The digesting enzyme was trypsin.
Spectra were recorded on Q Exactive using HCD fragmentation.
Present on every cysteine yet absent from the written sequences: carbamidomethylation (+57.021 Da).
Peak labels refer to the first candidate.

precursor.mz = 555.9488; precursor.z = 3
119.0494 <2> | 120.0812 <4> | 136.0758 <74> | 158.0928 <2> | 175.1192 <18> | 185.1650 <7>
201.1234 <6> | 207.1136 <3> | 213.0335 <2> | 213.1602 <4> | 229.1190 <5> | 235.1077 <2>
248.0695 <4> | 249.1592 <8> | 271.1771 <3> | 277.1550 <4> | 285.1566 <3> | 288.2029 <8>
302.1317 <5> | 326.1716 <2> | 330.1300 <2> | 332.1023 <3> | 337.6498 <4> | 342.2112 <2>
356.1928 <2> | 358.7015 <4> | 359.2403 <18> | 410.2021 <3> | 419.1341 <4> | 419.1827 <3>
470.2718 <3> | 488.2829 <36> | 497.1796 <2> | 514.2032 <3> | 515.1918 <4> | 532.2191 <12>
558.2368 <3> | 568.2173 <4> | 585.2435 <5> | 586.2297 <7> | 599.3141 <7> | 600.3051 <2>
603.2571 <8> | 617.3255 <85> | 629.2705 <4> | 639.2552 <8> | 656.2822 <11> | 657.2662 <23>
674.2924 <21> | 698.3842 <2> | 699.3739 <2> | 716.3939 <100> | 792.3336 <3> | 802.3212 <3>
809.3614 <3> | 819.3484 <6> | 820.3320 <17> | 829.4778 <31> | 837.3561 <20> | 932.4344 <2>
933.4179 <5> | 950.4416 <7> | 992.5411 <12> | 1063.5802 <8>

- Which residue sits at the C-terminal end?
  Residue: arginine (R).

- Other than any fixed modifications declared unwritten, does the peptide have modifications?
  None to report.

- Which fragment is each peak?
  175.1192 -> y1, 288.2029 -> y2, 359.2403 -> y3, 488.2829 -> y4, 617.3255 -> y5, 716.3939 -> y6, 358.7015 -> y6++, 829.4778 -> y7, 992.5411 -> y8, 1063.5802 -> y9, 248.0695 -> b2, 419.1341 -> b4, 532.2191 -> b5, 603.2571 -> b6, 674.2924 -> b7, 837.3561 -> b8, 950.4416 -> b9, 158.0928 -> y1-NH3, 271.1771 -> y2-NH3, 342.2112 -> y3-NH3, 470.2718 -> y4-H2O, 599.3141 -> y5-H2O, 600.3051 -> y5-NH3, 698.3842 -> y6-H2O, 699.3739 -> y6-NH3, 514.2032 -> b5-H2O, 515.1918 -> b5-NH3, 585.2435 -> b6-H2O, 586.2297 -> b6-NH3, 656.2822 -> b7-H2O, 657.2662 -> b7-NH3, 819.3484 -> b8-H2O, 820.3320 -> b8-NH3, 932.4344 -> b9-H2O, 933.4179 -> b9-NH3, 809.3614 -> a8, 185.1650 -> int LV-CO, 201.1234 -> int VE-CO, 207.1136 -> int AY-CO, 213.1602 -> int LV, 229.1190 -> int VE, 235.1077 -> int AY, 249.1592 -> int YL-CO, 277.1550 -> int YL, 285.1566 -> int GNL, 330.1300 -> int EEA, 332.1023 -> int CGN, 356.1928 -> int GNLA, 136.0758 -> immonium Y

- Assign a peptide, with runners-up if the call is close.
  SCGNLAAYLVEEALR (prob. 99%)

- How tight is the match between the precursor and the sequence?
  Calculation gives m/z 555.9470, hence an error of +3.2 ppm.